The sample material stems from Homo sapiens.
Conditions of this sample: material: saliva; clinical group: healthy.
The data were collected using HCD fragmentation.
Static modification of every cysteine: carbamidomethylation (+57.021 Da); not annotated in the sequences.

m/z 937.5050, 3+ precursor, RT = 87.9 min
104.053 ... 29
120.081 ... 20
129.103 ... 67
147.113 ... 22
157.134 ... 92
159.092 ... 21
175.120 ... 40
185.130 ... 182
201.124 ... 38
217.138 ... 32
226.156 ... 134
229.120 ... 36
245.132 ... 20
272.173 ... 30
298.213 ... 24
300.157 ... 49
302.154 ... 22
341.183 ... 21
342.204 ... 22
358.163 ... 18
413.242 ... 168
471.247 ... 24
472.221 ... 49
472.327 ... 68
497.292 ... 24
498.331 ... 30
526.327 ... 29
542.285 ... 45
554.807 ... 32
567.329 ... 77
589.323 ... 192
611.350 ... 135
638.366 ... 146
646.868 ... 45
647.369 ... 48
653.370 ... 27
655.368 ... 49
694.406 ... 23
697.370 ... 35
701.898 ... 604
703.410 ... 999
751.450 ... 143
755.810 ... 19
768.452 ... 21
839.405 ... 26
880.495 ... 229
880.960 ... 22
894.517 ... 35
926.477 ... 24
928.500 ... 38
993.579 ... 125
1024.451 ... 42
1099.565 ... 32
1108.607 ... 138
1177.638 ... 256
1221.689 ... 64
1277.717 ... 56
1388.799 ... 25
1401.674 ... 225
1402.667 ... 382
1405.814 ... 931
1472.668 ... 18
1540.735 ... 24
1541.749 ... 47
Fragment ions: 147.11 y1 +K, 567.33 y4 +TYR, 638.37 y5 +A, 751.45 y6 +I, 880.50 y7 +E, 993.58 y8 +I, 497.29 y8(2+), 1108.61 y9 +D, 554.81 y9(2+), 1221.69 y10 +L, 611.35 y10(2+), 646.87 y11(2+) +A, 1405.81 y12 +L, 703.41 y12(2+), 129.10 y1-H2O, 1388.80 y12-NH3, 694.41 y12-H2O(2+), 157.13 int. LA-CO, 185.13 int. LA, 201.12 int. LD-CO, 217.14 int. LM-CO, 229.12 int. LD, 245.13 int. LM, 298.21 int. LAL, 300.16 int. ALD, 342.20 int. LDI, 358.16 int. DIE, 413.24 int. LALD, 471.25 int. LDIE, 104.05 imm. M, 647.37 y11(2+) 13C
First choice: LREYQ[Deamidated]ELMNVKLALDIEIATYRK (0.30) / LREYQELMNVKLALDIEIATYRK with an M+1 precursor (0.30) / LREYQELMN[Deamidated]VKLALDIEIATYRK (0.25)
Protein match: Keratin, type II cytoskeletal 8 (KRT8, P05787)
Species: Homo sapiens
Observed mass: 2809.493 Da